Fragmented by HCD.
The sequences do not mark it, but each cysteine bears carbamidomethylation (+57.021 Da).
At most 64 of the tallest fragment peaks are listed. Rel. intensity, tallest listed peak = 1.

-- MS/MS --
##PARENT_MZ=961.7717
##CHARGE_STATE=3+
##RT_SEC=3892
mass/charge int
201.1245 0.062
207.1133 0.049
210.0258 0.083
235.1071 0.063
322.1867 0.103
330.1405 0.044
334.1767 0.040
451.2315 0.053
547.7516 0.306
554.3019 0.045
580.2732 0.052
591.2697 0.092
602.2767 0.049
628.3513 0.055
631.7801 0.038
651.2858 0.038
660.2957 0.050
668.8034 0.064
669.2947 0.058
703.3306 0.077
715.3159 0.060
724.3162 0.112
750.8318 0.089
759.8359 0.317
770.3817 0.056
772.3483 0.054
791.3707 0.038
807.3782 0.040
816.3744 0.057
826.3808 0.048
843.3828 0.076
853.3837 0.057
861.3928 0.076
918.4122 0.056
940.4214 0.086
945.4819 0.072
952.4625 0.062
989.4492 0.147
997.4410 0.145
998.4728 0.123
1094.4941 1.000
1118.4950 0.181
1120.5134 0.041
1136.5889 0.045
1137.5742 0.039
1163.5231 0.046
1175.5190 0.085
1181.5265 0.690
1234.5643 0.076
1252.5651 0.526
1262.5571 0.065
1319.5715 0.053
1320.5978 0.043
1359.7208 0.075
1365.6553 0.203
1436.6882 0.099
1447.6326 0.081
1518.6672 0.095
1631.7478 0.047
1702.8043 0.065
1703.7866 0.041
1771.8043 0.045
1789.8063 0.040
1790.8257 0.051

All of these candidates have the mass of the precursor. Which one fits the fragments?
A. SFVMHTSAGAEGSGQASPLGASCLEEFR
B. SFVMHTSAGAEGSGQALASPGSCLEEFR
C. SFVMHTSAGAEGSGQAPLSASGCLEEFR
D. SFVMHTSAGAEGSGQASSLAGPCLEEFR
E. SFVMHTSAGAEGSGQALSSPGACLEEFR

SFVMHTSAGAEGSGQALASPGSCLEEFR, listed as B.

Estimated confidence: very high
Assignments:
322.1867	y2 +FR
451.2315	y3 +E
580.2732	y4 +E
853.3837	y6 +CL
940.4214	y7 +S
997.4410	y8 +G
1094.4941	y9 +P
547.7516	y9(2+)
1181.5265	y10 +S
591.2697	y10(2+)
1252.5651	y11 +A
1365.6553	y12 +L
1436.6882	y13 +A
235.1071	b2 +SF
334.1767	b3 +V
602.2767	b5 +MH
703.3306	b6 +T
861.3928	b8 +SA
918.4122	b9 +G
989.4492	b10 +A
1118.4950	b11 +E
1175.5190	b12 +G
1262.5571	b13 +S
631.7801	b13(2+)
1319.5715	b14 +G
660.2957	b14(2+)
1447.6326	b15 +Q
724.3162	b15(2+)
1518.6672	b16 +A
759.8359	b16(2+)
1631.7478	b17 +L
816.3744	b17(2+)
1702.8043	b18 +A
1789.8063	b19 +S
1163.5231	y10-18
1234.5643	y11-18
772.3483	b7-18
843.3828	b8-18
651.2858	b14-18(2+)
715.3159	b15-18(2+)
750.8318	b16-18(2+)
807.3782	b17-18(2+)
1771.8043	b19-18
207.1133	a2
330.1405	internal GSGQ